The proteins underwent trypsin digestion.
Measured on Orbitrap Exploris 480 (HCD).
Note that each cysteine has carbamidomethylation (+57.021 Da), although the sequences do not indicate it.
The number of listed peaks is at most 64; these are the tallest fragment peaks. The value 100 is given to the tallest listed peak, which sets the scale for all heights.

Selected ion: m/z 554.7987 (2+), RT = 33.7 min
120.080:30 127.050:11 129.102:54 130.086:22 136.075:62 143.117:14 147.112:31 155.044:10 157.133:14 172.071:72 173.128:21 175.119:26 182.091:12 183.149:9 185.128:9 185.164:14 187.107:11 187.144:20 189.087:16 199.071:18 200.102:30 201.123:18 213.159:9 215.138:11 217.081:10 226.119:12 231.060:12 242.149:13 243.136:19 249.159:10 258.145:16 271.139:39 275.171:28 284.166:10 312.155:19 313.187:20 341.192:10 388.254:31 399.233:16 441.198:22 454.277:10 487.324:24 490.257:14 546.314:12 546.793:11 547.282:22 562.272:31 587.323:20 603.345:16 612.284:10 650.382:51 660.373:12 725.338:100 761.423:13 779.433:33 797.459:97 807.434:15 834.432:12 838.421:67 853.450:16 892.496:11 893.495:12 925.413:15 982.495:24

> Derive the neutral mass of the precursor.
Multiplying (m/z − 1.00728) by 2 gives a neutral mass of 1107.583 Da.

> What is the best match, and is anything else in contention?
#1 ESLEYVIQK (99%)

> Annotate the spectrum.
129.10 = y1-H2O; 130.09 = y1-NH3; 136.08 = immonium Y; 147.11 = y1; 189.09 = a2; 199.07 = b2-H2O; 217.08 = b2; 258.15 = y2-NH3; 275.17 = y2; 312.16 = b3-H2O; 388.25 = y3; 441.20 = b4-H2O; 487.32 = y4; 650.38 = y5; 761.42 = y6-H2O; 779.43 = y6; 834.43 = b7; 892.50 = y7

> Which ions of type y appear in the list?
y1, y2, y3, y4, y5, y6 and y7.

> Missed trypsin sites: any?
None were missed.

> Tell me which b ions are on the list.
b2 and b7.